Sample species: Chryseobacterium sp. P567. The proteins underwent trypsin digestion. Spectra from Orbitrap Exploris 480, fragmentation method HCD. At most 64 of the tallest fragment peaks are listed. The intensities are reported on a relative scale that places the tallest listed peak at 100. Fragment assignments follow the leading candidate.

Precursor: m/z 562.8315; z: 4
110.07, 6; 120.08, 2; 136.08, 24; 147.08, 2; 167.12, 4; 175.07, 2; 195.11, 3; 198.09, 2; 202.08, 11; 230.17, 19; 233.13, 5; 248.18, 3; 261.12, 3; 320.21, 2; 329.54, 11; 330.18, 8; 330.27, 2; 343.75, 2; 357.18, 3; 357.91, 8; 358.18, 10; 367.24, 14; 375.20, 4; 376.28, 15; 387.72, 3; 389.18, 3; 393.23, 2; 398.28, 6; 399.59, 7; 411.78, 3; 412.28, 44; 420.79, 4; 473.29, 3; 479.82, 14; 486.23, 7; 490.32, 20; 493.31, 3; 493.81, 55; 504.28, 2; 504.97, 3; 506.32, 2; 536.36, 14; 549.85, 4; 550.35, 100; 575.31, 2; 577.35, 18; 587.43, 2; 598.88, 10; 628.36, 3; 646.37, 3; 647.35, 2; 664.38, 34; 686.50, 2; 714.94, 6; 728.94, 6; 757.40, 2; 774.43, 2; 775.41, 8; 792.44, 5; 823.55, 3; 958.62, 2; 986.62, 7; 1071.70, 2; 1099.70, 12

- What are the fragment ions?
  110.07 is imm(H); 136.08 is imm(Y); 147.08 is SS-CO internal; 167.12 is PP-CO internal; 175.07 is SS internal; 195.11 is PP internal; 230.17 is intact tag; 233.13 is PY-CO internal; 261.12 is PY internal; 329.54 is b4+++; 343.75 is b2++; 358.18 is PPY internal; 367.24 is b5+++; 376.28 is y1; 387.72 is y5-H2O++; 389.18 is PYQ internal; 399.59 is b6+++; 412.28 is b3++; 473.29 is y2-NH3; 486.23 is PPYQ internal; 490.32 is y2; 493.81 is b4++; 550.35 is b5++; 575.31 is y8++; 577.35 is y3; 587.43 is b1; 598.88 is b6++; 646.37 is y4-H2O; 647.35 is y4-NH3; 664.38 is y4; 686.50 is b2; 728.94 is b8++; 774.43 is y5-H2O; 775.41 is y5-NH3; 792.44 is y5; 823.55 is b3; 958.62 is a4; 986.62 is b4; 1071.70 is a5; 1099.70 is b5

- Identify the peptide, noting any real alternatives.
  1. [TMT6plex]-K[TMT6plex]VHYLPPYQSSNK[TMT6plex], probability 99%

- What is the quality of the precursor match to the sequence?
  Taking 562.8319 as the calculated m/z, the error equals -0.7 ppm.

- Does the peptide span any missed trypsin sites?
  1 missed, following K1.

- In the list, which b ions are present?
  b1, b2, b3, b4, b5, b6 and b8.